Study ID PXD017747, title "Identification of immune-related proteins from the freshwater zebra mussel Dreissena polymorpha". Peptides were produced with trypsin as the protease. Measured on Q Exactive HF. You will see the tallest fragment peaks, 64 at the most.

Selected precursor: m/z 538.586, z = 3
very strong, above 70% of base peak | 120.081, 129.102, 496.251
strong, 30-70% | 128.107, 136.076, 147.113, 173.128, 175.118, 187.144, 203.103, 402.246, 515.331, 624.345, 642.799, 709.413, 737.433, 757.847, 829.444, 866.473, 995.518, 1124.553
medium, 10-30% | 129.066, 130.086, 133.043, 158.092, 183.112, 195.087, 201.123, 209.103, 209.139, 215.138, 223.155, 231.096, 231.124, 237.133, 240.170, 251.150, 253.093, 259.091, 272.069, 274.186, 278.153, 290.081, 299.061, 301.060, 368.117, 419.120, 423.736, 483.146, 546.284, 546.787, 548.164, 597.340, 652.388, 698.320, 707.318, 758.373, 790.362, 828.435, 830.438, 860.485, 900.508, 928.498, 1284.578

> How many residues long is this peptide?
A total of 13 residues.

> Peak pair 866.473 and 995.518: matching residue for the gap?
It works out to 129.045, which fits glutamate (E) (residue mass 129.043).

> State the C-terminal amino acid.
Residue: arginine (R).

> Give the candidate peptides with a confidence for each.
1. VTEC[Carbamidomethyl]EEEIKGYTR | 99%

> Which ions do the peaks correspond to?
175.118 is y1, 496.251 is y4, 624.345 is y5, 737.433 is y6, 866.473 is y7, 995.518 is y8, 1124.553 is y9, 1284.578 is y10, 642.799 is y10²⁺, 707.318 is y11²⁺, 757.847 is y12²⁺, 201.123 is b2, 158.092 is y1-NH3, 698.320 is y11-H2O²⁺, 183.112 is b2-H2O, 173.128 is a2, 419.120 is internal EC[Carbamidomethyl]E, 548.164 is internal EC[Carbamidomethyl]EE, 133.043 is imm. C(cam), 136.076 is imm. Y

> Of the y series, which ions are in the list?
y1, y4, y5, y6, y7, y8, y9, y10, y11 and y12.

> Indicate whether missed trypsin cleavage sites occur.
The count is 1, after K9.